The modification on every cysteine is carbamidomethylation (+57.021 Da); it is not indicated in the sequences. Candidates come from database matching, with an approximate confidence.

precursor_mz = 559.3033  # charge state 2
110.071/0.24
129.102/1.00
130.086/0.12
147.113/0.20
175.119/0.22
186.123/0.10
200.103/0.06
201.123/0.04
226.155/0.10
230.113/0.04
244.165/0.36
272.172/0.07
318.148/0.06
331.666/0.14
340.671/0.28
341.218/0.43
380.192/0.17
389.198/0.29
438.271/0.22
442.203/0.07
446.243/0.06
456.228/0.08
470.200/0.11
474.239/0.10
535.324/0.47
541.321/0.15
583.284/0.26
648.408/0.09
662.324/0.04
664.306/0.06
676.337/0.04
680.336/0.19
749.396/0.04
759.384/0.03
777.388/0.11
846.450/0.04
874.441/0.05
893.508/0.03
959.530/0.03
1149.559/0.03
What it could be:
1. GTSSHLPPPPK - very strong
PTMs: none
Calculated monoisotopic mass: 1116.5928 Da
Precursor mass error: -0.6 ppm
Bond coverage: 7 of 10
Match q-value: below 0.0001
Order not fixed by the main ion series: G1-T2, S3-H5
Fragment ions: 129.102 is y1-H2O; 535.324 is y5; 341.218 is y3; 244.165 is y2; 389.198 is b8(2+); 340.671 is b7(2+); 583.284 is b6; 110.071 is imm. H; 438.271 is y4; 147.113 is y1; 680.336 is b7; 380.192 is b8-H2O(2+); 331.666 is b7-H2O(2+); 130.086 is y1-NH3; 777.388 is b8; 470.200 is b5; 226.155 is y2-H2O; 648.408 is y6; 442.203 is a5; 874.441 is b9; 662.324 is b7-H2O; 846.450 is a9; 749.396 is a8; 759.384 is b8-H2O; 959.530 is y9

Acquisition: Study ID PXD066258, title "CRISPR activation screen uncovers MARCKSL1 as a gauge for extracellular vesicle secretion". The sample originates from Homo sapiens. The study asks how cells balance plasma membrane budding and late endosome fusion in extracellular vesicle release, following up a CRISPRa screen that identified MARCKSL1 as a regulator of CD63 surface display. These runs are gel bands from TurboID proximity biotinylation pull-downs used to find MARCKSL1 interaction partners in human cells. Enzyme used for proteolysis: trypsin. Fragmentation was carried out by HCD.